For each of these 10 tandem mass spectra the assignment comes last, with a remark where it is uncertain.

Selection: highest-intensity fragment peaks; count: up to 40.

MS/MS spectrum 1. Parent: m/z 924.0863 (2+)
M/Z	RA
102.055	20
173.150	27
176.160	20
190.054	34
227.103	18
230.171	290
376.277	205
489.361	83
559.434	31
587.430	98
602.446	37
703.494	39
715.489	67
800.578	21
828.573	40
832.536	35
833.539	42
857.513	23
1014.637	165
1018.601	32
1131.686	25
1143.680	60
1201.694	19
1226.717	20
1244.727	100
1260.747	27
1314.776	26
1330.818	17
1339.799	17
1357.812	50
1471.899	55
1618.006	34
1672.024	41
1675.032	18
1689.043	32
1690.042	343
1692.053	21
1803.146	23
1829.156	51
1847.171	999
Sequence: [+229.1629]-K[+229.1629]QLADETLLK[+229.1629] selected as M+1
ID confidence: 0.99
Monoisotopic mass: 1845.1544 Da
Explained intensity: 45%
Bond coverage: 8 of 9
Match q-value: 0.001
Precursor neutral mass: 1846.158 Da (M+1 peak)
Peak assignments: 230.171 cleaved tag, 376.277 y1, 1014.637 b5, 1244.727 b7, 587.430 b1, 489.361 y2, 715.489 b2, 1143.680 b6, 1357.812 b8, 833.539 y5 M+1, 828.573 b3, 703.494 y4, 602.446 y3, 832.536 y5, 1018.601 y7, 559.434 a1, 1131.686 y8, 800.578 a3, 1226.717 b7-H2O, 102.055 imm E, 1339.799 b8-H2O

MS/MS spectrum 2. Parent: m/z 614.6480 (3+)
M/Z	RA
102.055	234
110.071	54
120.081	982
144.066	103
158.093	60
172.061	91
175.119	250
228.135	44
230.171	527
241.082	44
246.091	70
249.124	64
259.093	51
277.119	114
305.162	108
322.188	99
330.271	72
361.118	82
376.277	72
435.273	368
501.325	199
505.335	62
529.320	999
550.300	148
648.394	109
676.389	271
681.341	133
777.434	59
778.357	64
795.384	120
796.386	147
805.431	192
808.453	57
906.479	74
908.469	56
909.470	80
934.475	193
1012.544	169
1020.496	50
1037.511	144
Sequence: [+229.1629]-AK[+100.0160]FEELNMDLFR
ID confidence: 0.90
Monoisotopic mass: 1840.9232 Da
Explained intensity: 86%
Bond coverage: 10 of 11
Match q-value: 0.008
Precursor neutral mass: 1840.922 Da
Peak assignments: 529.320 b2, 120.081 imm F, 230.171 cleaved tag, 435.273 y3, 676.389 b3, 175.119 y1, 102.055 imm E, 501.325 a2, 934.475 b5, 805.431 b4, 550.300 y4, 1037.511 y8, 681.341 y5, 795.384 y6, 277.119 internal FE, 648.394 a3, 305.162 y2-NH3, 322.188 y2, 361.118 internal NMD, 906.479 a5, 246.091 internal NM, 778.357 y6-NH3, 249.124 internal FE-CO, 158.093 y1-NH3, 777.434 a4, 908.469 y7, 259.093 internal EE, 228.135 internal LN, 241.082 internal EE-H2O

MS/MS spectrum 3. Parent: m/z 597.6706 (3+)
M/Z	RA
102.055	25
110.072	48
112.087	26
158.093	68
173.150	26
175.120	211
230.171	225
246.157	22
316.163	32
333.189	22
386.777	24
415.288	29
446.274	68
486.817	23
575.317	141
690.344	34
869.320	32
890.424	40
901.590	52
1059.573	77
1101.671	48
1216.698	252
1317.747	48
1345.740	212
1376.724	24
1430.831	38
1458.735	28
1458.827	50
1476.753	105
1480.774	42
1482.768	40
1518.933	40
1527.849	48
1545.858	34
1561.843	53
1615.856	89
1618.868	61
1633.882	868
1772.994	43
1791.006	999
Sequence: GK[+229.1629]K[+229.1629]EAEDELSAR
ID confidence: 0.99
Monoisotopic mass: 1789.9940 Da
Explained intensity: 64%
Bond coverage: 10 of 11
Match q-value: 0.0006
Precursor neutral mass: 1789.990 Da
Peak assignments: 1791.006 precursor, 1216.698 b7, 230.171 cleaved tag, 1345.740 b8, 175.120 y1, 575.317 y5, 158.093 y1-NH3, 446.274 y4, 901.590 b4, 1458.827 b9, 1101.671 b6, 1527.849 b10-H2O, 1317.747 a8, 890.424 y8, 1430.831 a9, 690.344 y6, 1545.858 b10, 316.163 y3-NH3, 415.288 b2, 112.087 imm R-NH3, 102.055 imm E, 386.777 b3^2, 1376.724 y10, 486.817 b5^2, 246.157 y2, 333.189 y3

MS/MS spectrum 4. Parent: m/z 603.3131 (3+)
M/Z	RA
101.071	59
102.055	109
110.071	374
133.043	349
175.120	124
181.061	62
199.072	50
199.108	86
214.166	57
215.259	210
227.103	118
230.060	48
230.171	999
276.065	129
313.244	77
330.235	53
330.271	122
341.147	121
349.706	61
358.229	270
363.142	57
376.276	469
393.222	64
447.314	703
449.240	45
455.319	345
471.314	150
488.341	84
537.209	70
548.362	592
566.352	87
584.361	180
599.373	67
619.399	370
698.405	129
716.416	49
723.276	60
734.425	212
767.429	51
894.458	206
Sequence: K[+229.1629]PENSEC[+57.0215]DATAK[+229.1629]
ID confidence: 0.90
Close rivals: [+229.1629]-KPENSEC[+57.0215]DATAK[+229.1629] (prob. 0.05)
These differ only in where the modification sits.
Monoisotopic mass: 1806.9188 Da
Explained intensity: 74%
Bond coverage: 10 of 11
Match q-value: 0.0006
Precursor neutral mass: 1806.917 Da
Peak assignments, taking the likeliest candidate: 230.171 cleaved tag, 447.314 y2, 548.362 y3, 376.276 y1, 619.399 y4, 133.043 imm C(cam), 455.319 b2, 734.425 y5, 894.458 y6, 584.361 b3, 276.065 internal C[+57.0215]D, 698.405 b4, 330.271 a1, 341.147 internal PEN, 227.103 internal PE, 102.055 imm E, 566.352 b3-H2O, 199.108 internal PE-CO, 393.222 b5^2, 349.706 b4^2, 767.429 b5-H2O, 716.416 y5-H2O

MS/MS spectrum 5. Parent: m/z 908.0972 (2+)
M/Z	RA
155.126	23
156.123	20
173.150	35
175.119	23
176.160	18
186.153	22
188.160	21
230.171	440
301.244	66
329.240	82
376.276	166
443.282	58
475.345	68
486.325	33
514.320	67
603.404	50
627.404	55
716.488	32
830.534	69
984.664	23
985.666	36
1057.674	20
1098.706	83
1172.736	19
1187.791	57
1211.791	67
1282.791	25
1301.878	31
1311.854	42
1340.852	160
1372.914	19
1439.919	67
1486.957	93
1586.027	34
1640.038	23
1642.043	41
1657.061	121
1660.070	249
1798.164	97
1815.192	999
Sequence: [+229.1629]-VNALK[+229.1629]NLQVK[+229.1629] selected as M+1
ID confidence: 0.99
Monoisotopic mass: 1813.1758 Da
Explained intensity: 40%
Bond coverage: 9 of 9
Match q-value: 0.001
Precursor neutral mass: 1814.180 Da (M+1 peak)
Peak assignments: 230.171 cleaved tag, 376.276 y1, 1098.706 b6, 329.240 b1, 830.534 y5, 475.345 y2, 1211.791 b7, 514.320 b3, 301.244 a1, 443.282 b2, 1187.791 y6, 627.404 b4, 603.404 y3, 985.666 b5 M+1, 486.325 a3, 716.488 y4, 984.664 b5

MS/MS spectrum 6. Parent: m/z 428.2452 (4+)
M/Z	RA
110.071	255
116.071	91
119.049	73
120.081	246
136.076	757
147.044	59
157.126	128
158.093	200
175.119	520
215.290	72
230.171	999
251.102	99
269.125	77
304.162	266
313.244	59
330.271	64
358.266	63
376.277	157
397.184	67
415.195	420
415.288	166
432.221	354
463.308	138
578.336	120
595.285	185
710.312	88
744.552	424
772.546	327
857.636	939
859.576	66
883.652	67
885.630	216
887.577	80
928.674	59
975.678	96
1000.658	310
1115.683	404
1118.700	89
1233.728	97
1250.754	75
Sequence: K[+229.1629]GK[+229.1629]LDDYQER
ID confidence: 0.85
Close rivals: [+229.1629]-KGK[+229.1629]LDDYQER (prob. 0.15)
These differ only in where the modification sits.
Monoisotopic mass: 1708.9514 Da
Explained intensity: 74%
Bond coverage: 8 of 9
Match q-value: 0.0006
Precursor neutral mass: 1708.952 Da
Peak assignments, taking the likeliest candidate: 230.171 cleaved tag, 857.636 a4, 136.076 imm Y, 175.119 y1, 744.552 a3, 415.195 y3-NH3, 1115.683 b6, 432.221 y3, 772.546 b3, 1000.658 b5, 304.162 y2, 885.630 b4, 158.093 y1-NH3, 595.285 y4, 415.288 b2, 710.312 y5, 330.271 a1

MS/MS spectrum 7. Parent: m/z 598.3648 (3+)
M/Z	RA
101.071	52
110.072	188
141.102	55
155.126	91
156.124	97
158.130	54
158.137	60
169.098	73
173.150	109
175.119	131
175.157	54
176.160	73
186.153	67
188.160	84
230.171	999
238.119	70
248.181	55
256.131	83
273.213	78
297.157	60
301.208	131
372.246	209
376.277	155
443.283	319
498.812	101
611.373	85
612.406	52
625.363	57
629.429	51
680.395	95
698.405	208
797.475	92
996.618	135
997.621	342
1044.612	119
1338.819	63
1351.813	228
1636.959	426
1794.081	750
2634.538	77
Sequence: [+229.1629]-AAAPASVPAQAPK[+229.1629]R
ID confidence: 0.99
Monoisotopic mass: 1792.0725 Da
Explained intensity: 47%
Bond coverage: 8 of 13
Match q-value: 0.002
Precursor neutral mass: 1792.073 Da
Peak assignments: 230.171 cleaved tag, 443.283 b3, 372.246 b2, 698.405 b6, 996.618 y7, 301.208 b1, 175.119 y1, 498.812 y7^2, 680.395 b6-H2O, 797.475 b7, 611.373 b5, 256.131 internal PAS, 273.213 a1, 238.119 internal PAS-H2O, 297.157 internal PAQ, 612.406 y3-NH3, 101.071 imm Q, 629.429 y3

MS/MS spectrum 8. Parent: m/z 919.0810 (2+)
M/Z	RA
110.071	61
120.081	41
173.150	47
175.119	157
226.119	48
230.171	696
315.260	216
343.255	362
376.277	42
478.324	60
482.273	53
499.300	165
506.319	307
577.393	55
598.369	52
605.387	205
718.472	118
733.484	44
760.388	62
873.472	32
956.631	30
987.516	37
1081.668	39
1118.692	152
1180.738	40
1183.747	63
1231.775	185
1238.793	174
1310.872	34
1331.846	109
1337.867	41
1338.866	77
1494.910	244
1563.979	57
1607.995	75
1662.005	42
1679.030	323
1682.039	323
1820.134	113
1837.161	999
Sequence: [+229.1629]-LYVIYK[+229.1629]VPQVR selected as M+1
ID confidence: 0.99
Monoisotopic mass: 1835.1439 Da
Explained intensity: 51%
Bond coverage: 7 of 10
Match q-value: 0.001
Precursor neutral mass: 1836.147 Da (M+1 peak)
Peak assignments: 230.171 cleaved tag, 343.255 b1, 506.319 b2, 315.260 a1, 605.387 b3, 1231.775 y8, 1238.793 b6, 499.300 y4, 175.119 y1, 1118.692 y7, 718.472 b4, 1338.866 b7 M+1, 577.393 a3, 482.273 y4-NH3, 598.369 y5, 733.484 internal VIYK[+229.1629], 1337.867 b7

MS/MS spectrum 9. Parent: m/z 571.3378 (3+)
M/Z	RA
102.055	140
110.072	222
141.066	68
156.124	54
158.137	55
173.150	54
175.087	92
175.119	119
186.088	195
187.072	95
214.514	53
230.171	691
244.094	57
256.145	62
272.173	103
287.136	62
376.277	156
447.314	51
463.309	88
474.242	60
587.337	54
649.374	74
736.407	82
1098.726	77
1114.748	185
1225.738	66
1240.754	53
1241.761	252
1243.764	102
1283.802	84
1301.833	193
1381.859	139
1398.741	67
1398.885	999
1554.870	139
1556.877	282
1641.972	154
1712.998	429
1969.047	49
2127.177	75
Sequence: AGGEPWGAK[+229.1629]K[+229.1629]PR
ID confidence: 0.70
Close rivals: another sequence or form (prob. 0.30)
Precursor neutral mass: 1710.992 Da
Peak assignments: 230.171 cleaved tag, 186.088 b3, 1114.748 y6, 102.055 imm E, 175.119 y1, 272.173 y2, 1283.802 y7-NH3

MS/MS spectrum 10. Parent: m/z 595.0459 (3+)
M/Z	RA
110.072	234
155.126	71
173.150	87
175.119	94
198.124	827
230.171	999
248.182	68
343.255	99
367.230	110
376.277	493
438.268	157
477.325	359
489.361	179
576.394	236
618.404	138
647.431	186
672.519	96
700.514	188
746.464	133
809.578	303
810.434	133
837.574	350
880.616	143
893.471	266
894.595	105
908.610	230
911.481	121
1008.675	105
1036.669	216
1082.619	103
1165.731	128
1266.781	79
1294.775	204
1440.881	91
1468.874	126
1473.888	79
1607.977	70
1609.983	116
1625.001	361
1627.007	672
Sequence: [+229.1629]-LK[+229.1629]HAQQELK[+229.1629] selected as M+1
ID confidence: 0.99
Monoisotopic mass: 1781.1132 Da
Explained intensity: 46%
Bond coverage: 8 of 8
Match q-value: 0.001
Precursor neutral mass: 1782.116 Da (M+1 peak)
Peak assignments: 230.171 cleaved tag, 376.277 y1, 837.574 b3, 809.578 a3, 110.072 imm H, 908.610 b4, 1036.669 b5, 700.514 b2, 489.361 y2, 880.616 a4, 618.404 y3, 746.464 y4, 1008.675 a5, 1082.619 y7, 343.255 b1, 672.519 a2

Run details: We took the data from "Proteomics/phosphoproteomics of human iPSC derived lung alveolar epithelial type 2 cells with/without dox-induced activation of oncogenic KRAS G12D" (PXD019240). The biological source of the sample is Homo sapiens. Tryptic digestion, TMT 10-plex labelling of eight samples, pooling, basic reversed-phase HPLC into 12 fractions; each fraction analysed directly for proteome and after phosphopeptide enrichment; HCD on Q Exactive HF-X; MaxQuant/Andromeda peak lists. The peptides result from digestion with trypsin. MS/MS acquired on Q Exactive HF-X. Note that fragments of known charge are reported as if singly charged.